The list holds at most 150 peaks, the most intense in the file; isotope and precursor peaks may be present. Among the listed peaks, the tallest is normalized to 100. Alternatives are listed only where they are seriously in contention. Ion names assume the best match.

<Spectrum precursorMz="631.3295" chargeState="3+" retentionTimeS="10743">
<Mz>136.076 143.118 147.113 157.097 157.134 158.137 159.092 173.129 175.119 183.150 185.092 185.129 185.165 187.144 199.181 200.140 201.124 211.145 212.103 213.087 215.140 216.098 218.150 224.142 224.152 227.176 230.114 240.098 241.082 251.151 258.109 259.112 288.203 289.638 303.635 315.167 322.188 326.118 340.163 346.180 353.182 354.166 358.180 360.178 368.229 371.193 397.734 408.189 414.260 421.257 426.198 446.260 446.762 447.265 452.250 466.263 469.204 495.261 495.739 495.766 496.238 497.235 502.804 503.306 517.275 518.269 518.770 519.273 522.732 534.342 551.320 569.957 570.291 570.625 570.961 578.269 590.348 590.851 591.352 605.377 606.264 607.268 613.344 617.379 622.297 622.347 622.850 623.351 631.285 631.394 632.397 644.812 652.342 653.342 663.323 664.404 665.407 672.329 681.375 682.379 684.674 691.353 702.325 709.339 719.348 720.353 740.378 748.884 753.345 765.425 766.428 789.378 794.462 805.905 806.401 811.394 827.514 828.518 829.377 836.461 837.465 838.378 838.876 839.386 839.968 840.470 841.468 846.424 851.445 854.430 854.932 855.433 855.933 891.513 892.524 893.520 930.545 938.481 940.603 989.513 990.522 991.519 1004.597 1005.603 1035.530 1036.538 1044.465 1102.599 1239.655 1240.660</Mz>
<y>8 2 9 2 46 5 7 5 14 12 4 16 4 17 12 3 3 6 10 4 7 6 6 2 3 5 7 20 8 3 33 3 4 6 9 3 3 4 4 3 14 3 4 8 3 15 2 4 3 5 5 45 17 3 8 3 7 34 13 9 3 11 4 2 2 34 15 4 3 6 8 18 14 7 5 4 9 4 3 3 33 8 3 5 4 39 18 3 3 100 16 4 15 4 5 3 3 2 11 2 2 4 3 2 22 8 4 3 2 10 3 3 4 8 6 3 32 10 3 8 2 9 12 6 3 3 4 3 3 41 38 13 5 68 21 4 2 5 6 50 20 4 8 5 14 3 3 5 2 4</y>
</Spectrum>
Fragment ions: 147.113 y1, 157.134 a2, 158.137 a2 13C, 185.129 b2, 200.140 y2-H2O, 201.124 y2-NH3, 218.150 y2, 340.163 int(PNQ), 452.250 y4, 469.204 int(PNQE), 495.261 y8++, 495.766 y8++ 13C, 551.320 y5, 569.957 y14+++, 570.291 y14+++ 13C, 570.625 y14+++ 13C2, 570.961 y14+++ 13C3, 606.264 int(PNQEH), 607.268 int(PNQEH) 13C, 664.404 y6, 719.348 int(PNQEHI), 720.353 int(PNQEHI) 13C, 748.884 y12++, 805.905 y13++, 806.401 y13++ 13C, 854.430 y14++, 854.932 y14++ 13C, 855.433 y14++ 13C2, 855.933 y14++ 13C3, 989.513 y8, 990.522 y8 13C, 991.519 y8 13C2, 1102.599 y9, 1239.655 y10, 1240.660 y10 13C
Best hit: ALPNQEHIPC[Nethylmaleimide]IVSFAK
Estimated confidence: 0.99
Also possible: none in contention
Monoisotopic mass: 1890.9662 Da | Share of listed intensity explained: 32% | Bond coverage: 11 of 15 | From protein: rRNA biogenesis protein RRP5 (Rrp5, Q9VC94) | Residues: 1314-1329 | Taxon: Drosophila melanogaster
Probably co-isolated: QEIPIM[Oxidation]IVFR, charge 2, m/z 631.35; its peaks: 175.119 y1, 258.109 b2, 322.188 y2, 371.193 b3, 421.257 y3, 534.342 y4, 681.375 y5, 794.462 y6, 891.513 y7, 1004.597 y8

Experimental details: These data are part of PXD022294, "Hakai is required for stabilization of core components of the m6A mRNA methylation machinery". The material is from Drosophila melanogaster. Conditions of this sample: strain: S2R+; material: cells; genotype: control knockdown (lacZ dsRNA). Enzyme used for proteolysis: trypsin. Mass spectrometer Q Exactive Plus, fragmentation HCD.